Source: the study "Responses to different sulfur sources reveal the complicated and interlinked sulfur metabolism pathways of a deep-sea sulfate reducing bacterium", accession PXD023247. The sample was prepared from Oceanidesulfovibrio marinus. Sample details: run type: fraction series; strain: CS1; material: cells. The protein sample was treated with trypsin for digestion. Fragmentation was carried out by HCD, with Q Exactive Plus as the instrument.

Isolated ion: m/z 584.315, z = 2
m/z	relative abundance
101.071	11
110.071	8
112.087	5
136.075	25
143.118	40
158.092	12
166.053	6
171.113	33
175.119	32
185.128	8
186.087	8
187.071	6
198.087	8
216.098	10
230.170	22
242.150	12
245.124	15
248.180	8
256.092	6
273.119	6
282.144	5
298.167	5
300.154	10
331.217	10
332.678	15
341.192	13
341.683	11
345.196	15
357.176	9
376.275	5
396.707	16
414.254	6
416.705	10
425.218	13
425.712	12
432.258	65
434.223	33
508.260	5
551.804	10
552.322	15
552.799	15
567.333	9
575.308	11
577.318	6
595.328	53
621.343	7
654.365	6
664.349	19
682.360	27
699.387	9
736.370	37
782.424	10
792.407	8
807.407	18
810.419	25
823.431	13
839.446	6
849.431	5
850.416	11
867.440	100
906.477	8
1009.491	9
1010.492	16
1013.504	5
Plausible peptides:
- (tmt)-DYLDAVSR (confidence 99%)
Chemical formula: C48[13C]4H83N12[15N]O17 | Calculated mass: 1166.6134 Da | Explained intensity: 30% | Protein's organism: Oceanidesulfovibrio marinus | Stretches of unproven order: none
Peaks accounted for: 175.119 = y1 | 432.258 = y4 | 823.431 = y7 | 345.196 = b1 | 508.260 = b2 | 621.343 = b3 | 736.370 = b4 | 807.407 = b5 | 906.477 = b6 | 158.092 = y1-17 | 245.124 = y2-17 | 575.308 = precursor-18^2 | 300.154 = internal LDA | 112.087 = imm. R-17 | 136.075 = imm. Y | 230.170 = tag ion